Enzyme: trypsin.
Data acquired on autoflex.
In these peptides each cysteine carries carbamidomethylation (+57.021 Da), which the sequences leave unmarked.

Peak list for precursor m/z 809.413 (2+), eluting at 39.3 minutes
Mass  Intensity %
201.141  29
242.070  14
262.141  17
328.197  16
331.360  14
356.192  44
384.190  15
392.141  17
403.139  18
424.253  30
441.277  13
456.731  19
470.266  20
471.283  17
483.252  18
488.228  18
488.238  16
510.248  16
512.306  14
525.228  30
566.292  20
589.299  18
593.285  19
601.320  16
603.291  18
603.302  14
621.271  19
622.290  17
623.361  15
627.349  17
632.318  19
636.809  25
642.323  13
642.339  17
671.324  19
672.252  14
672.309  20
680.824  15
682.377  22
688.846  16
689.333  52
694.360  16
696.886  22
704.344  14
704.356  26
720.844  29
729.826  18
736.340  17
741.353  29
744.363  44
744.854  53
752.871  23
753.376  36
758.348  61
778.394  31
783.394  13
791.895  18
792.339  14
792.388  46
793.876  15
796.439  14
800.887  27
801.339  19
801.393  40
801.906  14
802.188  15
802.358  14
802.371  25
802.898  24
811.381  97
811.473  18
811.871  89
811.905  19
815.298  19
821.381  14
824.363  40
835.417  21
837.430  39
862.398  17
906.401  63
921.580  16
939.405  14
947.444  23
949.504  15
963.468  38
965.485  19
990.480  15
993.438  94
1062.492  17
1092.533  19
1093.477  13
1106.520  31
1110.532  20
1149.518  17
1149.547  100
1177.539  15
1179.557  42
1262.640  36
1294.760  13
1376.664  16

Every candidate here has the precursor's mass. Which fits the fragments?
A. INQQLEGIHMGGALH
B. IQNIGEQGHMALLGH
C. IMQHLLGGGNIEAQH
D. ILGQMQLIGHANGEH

Choose B, IQNIGEQGHMALLGH. Matches among the b and y ions: 5 for A, 12 for B, 3 for C and 1 for D.

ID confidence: near certain
Annotation:
mz,ion
1149.547,y11
356.192,b3
744.363,y14-NH3 2+
1179.557,b11
801.393,precursor-NH3 2+ M+1
963.468,y9
1262.640,y12
753.376,y14 2+ M+1
778.394,y7
800.887,precursor-NH3 2+
752.871,y14 2+
835.417,y8
1092.533,y10
694.360,b13-H2O 2+
1376.664,y13
688.846,y13 2+
328.197,a3
783.394,b7